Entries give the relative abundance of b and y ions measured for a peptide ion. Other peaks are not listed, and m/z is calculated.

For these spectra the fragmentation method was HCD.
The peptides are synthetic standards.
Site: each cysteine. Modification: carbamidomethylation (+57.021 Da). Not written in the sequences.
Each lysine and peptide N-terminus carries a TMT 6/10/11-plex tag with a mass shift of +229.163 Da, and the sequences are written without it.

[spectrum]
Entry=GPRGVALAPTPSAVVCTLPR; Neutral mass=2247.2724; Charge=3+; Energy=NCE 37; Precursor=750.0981
Product m/z, Rel. Int., assignment
175.1190, 112, y1
270.6764, 34, b3 2+
272.1717, 225, y2
287.1917, 34, b1
299.1871, 34, b4 2+
323.6707, 11, y5 2+
348.7213, 34, b5 2+
384.2444, 258, b2
385.2558, 67, y3
440.7820, 561, b7 2+
476.3005, 999, b8 2+
486.3035, 135, y4
524.8269, 404, b9 2+
540.3455, 34, b3
550.3000, 281, y10 2+
575.3507, 550, b10 2+
600.8239, 22, y11 2+
623.8771, 11, b11 2+
646.3341, 382, y5
667.3931, 180, b12 2+
696.4354, 22, b5
702.9117, 213, b13 2+
741.4109, 11, y14 2+
745.4025, 539, y6
752.4459, 168, b14 2+
767.4725, 146, b6
801.9801, 34, b15 2+
826.4636, 11, y16 2+
844.4709, 303, y7
880.5566, 236, b7
915.5081, 258, y8
951.5937, 539, b8
1002.5401, 382, y9
1037.5876, 22, b19 2+
1099.5929, 898, y10
1149.6942, 123, b10
1200.6405, 112, y11
1297.6932, 236, y12
1368.7303, 22, y13

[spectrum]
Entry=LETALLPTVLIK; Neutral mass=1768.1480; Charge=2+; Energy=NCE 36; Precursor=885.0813
Product m/z, Rel. Int., assignment
343.2543, 180, b1
376.2757, 490, y1
472.2969, 270, b2
489.3598, 240, y2
573.3445, 220, b3
602.4438, 260, y3
644.3817, 529, b4
701.5123, 90, y4
757.4657, 929, b5
802.5599, 40, y5
870.5498, 959, b6
899.6127, 999, y6
967.6025, 10, b7
1012.6968, 210, y7
1068.6503, 50, b8
1125.7809, 90, y8
1167.7186, 50, b9
1196.8180, 60, y9
1280.8027, 60, b10
1297.8656, 70, y10
1393.8867, 30, b11
1426.9082, 60, y11

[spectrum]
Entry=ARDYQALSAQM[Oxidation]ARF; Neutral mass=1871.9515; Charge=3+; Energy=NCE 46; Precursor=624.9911
Product m/z, Rel. Int., assignment
166.0863, 258, y1
229.1579, 226, b2 2+
286.6713, 999, b3 2+
301.2073, 370, b1
322.1874, 113, y2
368.2030, 193, b4 2+
393.2245, 258, y3
432.2323, 886, b5 2+
457.3084, 64, b2
467.7508, 758, b6 2+
524.2928, 564, b7 2+
567.8089, 644, b8 2+
572.3354, 242, b3
603.3275, 177, b9 2+
667.3568, 177, b10 2+
735.3987, 226, b4
863.4573, 193, b5
934.4944, 193, b6
1134.6105, 32, b8
1205.6476, 64, b9

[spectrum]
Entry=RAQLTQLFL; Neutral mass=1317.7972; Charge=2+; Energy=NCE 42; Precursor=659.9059
Product m/z, Rel. Int., assignment
132.1019, 40, y1
279.1703, 150, y2
349.7292, 50, b4 2+
400.2530, 220, b5 2+
457.3084, 40, b2
464.2823, 999, b6 2+
520.8243, 130, b7 2+
585.3670, 50, b3
594.3585, 20, b8 2+
698.4510, 40, b4
799.4988, 160, b5
927.5573, 290, b6
1040.6414, 50, b7